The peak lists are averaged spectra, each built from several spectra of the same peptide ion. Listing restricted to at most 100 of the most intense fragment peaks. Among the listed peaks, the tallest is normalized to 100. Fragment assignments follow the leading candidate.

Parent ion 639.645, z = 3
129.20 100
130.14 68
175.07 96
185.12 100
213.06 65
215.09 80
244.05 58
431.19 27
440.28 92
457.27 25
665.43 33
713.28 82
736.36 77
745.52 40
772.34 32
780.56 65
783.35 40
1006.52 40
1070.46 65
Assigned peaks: 175.07 = y1 +R, 440.28 = y3 +HK, 745.52 = y12 2+, 780.56 = y13 2+ +A, 783.35 = y6 or b8
Plausible peptides:
1. AADVAELLGM(+15.99)M(+15.99)VEDHKR (90%)
Modified residues: oxidation on M10 and oxidation on M11
Cleavages seen: 4 of 16

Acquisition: This one is from Zea mays. The data were collected using HCD fragmentation. Fragments were measured at unit resolution, so match them within 0.5 m/z.